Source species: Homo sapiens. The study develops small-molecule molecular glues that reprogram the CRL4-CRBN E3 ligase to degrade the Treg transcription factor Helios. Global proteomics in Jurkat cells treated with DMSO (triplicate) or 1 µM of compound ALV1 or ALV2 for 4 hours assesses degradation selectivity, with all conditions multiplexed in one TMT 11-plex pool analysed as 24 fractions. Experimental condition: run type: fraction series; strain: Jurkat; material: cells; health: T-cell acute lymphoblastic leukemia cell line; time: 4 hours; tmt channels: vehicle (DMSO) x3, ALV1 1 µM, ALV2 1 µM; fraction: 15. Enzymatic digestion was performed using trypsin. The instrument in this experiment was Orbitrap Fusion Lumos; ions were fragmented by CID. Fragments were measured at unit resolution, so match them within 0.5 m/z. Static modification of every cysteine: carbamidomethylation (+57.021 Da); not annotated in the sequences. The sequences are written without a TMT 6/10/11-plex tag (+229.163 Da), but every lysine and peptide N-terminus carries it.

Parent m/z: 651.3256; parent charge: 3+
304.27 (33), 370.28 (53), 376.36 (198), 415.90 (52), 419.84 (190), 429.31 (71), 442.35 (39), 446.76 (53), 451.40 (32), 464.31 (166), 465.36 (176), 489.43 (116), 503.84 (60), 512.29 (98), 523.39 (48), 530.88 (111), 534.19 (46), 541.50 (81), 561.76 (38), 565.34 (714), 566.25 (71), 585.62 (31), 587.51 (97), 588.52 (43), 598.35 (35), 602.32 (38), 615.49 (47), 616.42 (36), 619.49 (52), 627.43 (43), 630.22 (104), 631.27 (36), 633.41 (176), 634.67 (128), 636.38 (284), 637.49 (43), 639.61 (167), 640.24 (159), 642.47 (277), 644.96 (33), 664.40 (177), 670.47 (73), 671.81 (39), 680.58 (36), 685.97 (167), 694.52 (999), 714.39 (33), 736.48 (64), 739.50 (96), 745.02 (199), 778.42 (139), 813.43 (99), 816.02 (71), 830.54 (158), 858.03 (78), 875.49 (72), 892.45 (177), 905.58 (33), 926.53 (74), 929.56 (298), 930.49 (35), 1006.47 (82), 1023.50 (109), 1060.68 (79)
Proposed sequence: LVVECVMNNVTCT(+27.99)R, 0.85 / something unlisted, 0.15
Elemental formula: C77[13C]4H139N22[15N]O26S3
Calculated mass: 1950.9528 Da
Explained intensity: 54%
Backbone bonds with an ion: 11 of 13
Protein's organism: Homo sapiens
Neutral mass: 1950.955 Da
Assignments:
304.27  y2
464.31  y3
565.34  y4
664.40  y5
778.42  y6
892.45  y7
446.76  y7^2
1023.50  y8
512.29  y8^2
561.76  y9^2
442.35  b2
541.50  b3
670.47  b4
830.54  b5
929.56  b6
465.36  b6^2
1060.68  b7
530.88  b7^2
644.96  b9^2
694.52  b10^2
745.02  b11^2
1006.47  y8-NH3
566.25  y4+i
930.49  b6+i